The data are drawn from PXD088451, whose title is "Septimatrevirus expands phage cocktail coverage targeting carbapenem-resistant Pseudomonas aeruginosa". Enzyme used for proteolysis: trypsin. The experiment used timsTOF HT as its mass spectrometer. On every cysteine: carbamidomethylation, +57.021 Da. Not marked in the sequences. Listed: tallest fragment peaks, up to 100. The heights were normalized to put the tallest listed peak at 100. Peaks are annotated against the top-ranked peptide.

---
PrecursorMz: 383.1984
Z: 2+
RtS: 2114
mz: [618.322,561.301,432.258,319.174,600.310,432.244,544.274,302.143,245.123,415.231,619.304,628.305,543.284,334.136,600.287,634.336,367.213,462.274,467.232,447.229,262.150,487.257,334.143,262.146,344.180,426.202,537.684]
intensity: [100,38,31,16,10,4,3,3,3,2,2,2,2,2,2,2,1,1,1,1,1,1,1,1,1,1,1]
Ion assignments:
245.123  y2-NH3
262.150  y2
302.143  y3-NH3
319.174  y3
334.143  b3
415.231  y4-NH3
432.258  y4
447.229  b4
543.284  y5-H2O
544.274  y5-NH3
561.301  y5
600.310  y6-H2O
618.322  y6
ID: FGELGSR
Est. probability: 99%
Lower-ranked matches: none
Molecular formula: C33H52N10O11 | Calculated monoisotopic mass: 764.3817 Da | Precursor error: +0.7 ppm | Bond coverage: 5 of 6 | Precursor neutral mass: 764.382 Da | Stretches of unproven order: S6-R7